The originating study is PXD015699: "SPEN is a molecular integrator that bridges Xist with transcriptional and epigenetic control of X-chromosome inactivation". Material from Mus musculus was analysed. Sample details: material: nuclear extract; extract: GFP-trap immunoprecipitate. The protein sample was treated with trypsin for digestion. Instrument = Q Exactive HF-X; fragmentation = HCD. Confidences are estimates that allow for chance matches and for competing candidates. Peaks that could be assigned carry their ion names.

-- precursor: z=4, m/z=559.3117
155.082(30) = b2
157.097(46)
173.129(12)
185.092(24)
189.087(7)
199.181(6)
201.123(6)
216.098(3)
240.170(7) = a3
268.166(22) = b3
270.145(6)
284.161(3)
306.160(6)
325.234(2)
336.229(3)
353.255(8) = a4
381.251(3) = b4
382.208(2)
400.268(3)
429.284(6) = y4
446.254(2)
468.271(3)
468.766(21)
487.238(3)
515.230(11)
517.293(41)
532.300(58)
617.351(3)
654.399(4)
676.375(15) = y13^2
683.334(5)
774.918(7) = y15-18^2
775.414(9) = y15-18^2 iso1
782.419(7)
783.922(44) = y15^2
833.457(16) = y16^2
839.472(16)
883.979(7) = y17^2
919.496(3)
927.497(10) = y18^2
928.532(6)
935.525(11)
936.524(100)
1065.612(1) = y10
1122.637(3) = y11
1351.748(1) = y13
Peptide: GPLLSTVSQTQGHTAAQKGPKK
Confidence: 0.99
Competing matches: none in contention
Modified residues: none | Formula: C96H164N30O31 | Precursor error: -0.1 ppm | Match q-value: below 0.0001 | Observed mass: 2233.218 Da | Residues whose order the peaks leave open: G1-P2, S8-Q9, T10-Q11, H13-K18, G19-K22